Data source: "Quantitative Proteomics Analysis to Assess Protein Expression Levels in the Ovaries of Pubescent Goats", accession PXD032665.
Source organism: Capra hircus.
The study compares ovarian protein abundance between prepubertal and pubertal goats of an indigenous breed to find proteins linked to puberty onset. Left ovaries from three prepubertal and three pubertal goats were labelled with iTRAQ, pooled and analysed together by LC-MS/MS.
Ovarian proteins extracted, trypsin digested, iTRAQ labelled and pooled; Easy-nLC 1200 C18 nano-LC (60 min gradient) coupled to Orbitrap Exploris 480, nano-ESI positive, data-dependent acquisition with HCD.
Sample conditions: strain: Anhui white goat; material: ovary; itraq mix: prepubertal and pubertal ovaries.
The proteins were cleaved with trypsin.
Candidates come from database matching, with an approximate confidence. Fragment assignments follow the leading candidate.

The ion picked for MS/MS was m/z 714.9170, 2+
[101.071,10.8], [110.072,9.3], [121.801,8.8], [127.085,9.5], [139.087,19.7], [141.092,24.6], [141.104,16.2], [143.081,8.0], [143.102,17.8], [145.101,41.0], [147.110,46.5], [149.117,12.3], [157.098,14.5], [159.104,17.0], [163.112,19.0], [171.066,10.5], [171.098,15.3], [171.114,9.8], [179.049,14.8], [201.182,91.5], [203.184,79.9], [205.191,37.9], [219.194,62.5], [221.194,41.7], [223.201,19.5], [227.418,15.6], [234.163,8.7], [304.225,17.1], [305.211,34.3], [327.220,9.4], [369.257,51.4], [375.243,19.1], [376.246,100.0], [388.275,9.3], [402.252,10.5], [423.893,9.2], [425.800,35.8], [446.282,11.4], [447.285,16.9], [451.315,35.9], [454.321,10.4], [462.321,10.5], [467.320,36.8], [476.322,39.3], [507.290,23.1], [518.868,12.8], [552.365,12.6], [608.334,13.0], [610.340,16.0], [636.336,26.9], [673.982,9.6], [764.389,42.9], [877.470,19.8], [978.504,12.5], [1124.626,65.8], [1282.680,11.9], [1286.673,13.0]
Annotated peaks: y1 +K[iTRAQ8plex] (451.315), y2 +T (552.365), b1 +[iTRAQ8plex]-A (376.246), b2 +M (507.290), b3 +E (636.336), b4 +Q (764.389), b5 +L (877.470), b6 +T (978.504), a3 (608.334), immonium Q (101.071), cleaved tag (305.211)
Match: [iTRAQ8plex]-AMEQLTK[iTRAQ8plex] (prob. 0.95)
Molecular formula: C48[13C]14H109N15[15N]2O18S
Monoisotopic mass: 1427.8268 Da
Error: -5.1 ppm
Matched intensity: 23%
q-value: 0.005